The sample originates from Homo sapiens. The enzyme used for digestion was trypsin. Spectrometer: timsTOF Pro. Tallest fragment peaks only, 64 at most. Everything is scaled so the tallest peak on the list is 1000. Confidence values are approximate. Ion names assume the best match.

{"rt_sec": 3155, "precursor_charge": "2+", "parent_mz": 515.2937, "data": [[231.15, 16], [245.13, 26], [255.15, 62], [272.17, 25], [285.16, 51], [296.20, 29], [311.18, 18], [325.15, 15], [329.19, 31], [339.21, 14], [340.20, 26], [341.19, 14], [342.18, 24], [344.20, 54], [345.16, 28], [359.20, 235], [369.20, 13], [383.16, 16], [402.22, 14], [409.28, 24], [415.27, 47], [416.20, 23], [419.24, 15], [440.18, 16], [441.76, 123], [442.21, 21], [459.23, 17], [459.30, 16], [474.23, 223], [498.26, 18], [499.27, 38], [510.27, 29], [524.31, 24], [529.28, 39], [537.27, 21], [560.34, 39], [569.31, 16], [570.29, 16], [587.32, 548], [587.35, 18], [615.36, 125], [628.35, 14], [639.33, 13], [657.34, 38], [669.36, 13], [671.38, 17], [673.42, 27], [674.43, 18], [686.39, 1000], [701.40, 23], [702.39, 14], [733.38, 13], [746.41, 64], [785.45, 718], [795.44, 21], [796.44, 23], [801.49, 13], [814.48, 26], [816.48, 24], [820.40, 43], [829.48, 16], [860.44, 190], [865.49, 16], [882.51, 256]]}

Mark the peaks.
272.17 y2 +PR, 359.20 y3 +S, 686.39 y6 +DLV, 785.45 y7 +V, 245.13 b2 +ML, 344.20 b3 +V, 459.23 b4 +D, 671.38 b6 +LV, 255.15 y2-NH3, 341.19 y3-H2O, 342.18 y3-NH3, 669.36 y6-NH3

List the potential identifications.
MLVDLVSPR
Est. probability: 98%
Not ruled out: none close

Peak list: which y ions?
y2, y3, y6 and y7.